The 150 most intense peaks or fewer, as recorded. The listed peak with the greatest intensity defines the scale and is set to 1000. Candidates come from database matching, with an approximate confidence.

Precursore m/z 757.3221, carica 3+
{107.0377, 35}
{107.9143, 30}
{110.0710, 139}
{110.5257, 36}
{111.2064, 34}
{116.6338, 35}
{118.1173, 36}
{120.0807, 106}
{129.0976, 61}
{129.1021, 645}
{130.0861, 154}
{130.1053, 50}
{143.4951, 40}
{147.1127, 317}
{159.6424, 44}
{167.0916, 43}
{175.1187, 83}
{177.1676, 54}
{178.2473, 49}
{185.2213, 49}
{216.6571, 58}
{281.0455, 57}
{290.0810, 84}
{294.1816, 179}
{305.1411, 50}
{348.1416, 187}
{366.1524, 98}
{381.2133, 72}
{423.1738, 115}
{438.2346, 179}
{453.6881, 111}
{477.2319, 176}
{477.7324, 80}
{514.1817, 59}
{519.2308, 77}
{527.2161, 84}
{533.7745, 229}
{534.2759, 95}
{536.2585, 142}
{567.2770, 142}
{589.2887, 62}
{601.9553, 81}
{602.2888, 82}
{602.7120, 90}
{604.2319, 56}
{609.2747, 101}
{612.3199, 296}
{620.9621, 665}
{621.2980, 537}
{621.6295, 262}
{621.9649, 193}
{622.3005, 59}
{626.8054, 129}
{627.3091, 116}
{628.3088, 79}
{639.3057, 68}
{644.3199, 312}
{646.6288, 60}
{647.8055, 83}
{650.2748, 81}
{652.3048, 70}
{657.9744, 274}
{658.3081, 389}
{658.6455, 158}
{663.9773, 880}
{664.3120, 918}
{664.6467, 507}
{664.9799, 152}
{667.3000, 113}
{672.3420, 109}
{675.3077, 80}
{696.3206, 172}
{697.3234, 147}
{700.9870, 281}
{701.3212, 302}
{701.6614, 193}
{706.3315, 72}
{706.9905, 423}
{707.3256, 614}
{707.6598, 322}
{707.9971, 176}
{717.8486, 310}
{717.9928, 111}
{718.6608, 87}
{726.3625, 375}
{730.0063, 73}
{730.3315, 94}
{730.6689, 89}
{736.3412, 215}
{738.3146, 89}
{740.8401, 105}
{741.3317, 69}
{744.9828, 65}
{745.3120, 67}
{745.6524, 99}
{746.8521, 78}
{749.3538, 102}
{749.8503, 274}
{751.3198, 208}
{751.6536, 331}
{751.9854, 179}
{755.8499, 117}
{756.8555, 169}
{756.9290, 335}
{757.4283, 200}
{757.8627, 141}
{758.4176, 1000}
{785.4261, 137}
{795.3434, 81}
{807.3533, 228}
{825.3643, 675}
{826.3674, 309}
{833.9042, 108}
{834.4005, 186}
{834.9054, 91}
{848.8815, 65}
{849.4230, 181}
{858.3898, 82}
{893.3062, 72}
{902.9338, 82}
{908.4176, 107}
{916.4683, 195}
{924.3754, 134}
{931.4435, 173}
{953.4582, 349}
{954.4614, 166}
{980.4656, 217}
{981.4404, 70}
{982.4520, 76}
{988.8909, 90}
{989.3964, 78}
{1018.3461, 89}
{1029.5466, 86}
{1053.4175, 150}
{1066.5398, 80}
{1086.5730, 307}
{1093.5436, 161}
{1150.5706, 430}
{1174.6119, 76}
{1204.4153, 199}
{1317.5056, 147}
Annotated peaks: 110.0710 = immonium H, 120.0807 = immonium F, 129.1021 = y1-H2O, 130.0861 = y1-NH3, 130.1053 = y1-H2O isotope, 147.1127 = y1, 281.0455 = b2, 294.1816 = y2, 381.2133 = y3, 438.2346 = y4, 477.2319 = y8²⁺, 477.7324 = y8²⁺ isotope, 533.7745 = y9²⁺, 534.2759 = y9²⁺ isotope, 567.2770 = y5, 589.2887 = y10-H2O²⁺, 602.7120 = b10²⁺, 620.9621 = y16³⁺, 621.2980 = y16³⁺ isotope, 621.6295 = y16³⁺ 2nd isotope, 621.9649 = y16³⁺ 3rd isotope, 626.8054 = y11²⁺, 627.3091 = y11²⁺ isotope, 663.9773 = y17³⁺, 664.3120 = y17³⁺ isotope, 664.6467 = y17³⁺ 2nd isotope, 664.9799 = y17³⁺ 3rd isotope, 696.3206 = y6, 697.3234 = y6 isotope, 706.9905 = y18³⁺, 707.3256 = y18³⁺ isotope, 707.6598 = y18³⁺ 2nd isotope, 707.9971 = y18³⁺ 3rd isotope, 751.3198 = p-H2O³⁺, 751.6536 = p-NH3³⁺, 751.9854 = p-NH3³⁺ isotope, 807.3533 = y7-H2O, 825.3643 = y7, 826.3674 = y7 isotope, 833.9042 = y14²⁺, 834.4005 = y14²⁺ isotope, 834.9054 = y14²⁺ 2nd isotope, 953.4582 = y8, 954.4614 = y8 isotope, 988.8909 = b17²⁺, 989.3964 = b17²⁺ isotope, 1018.3461 = b8, 1053.4175 = b18-H2O²⁺, 1066.5398 = y9, 1204.4153 = b10, 1317.5056 = b11
Likeliest peptide: C[Trioxidation]EEGHREEGELKEEEGSFK
Match confidence: strong
Modified residues: trioxidation on C1; Theoretical neutral mass: 2268.9441 Da; Intensity explained: 51%; Bond coverage: 14 of 18; Precursor neutral mass: 2268.944 Da; Order not fixed by the main ion series: G4-H5, R6-E8, G9-E10

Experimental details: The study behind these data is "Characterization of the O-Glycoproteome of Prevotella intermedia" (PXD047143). Organism of origin: Prevotella intermedia ATCC 25611 = DSM 20706. Sample details: strain: ATCC 25611. Protease used: trypsin. The measurements were made on Orbitrap Fusion Lumos.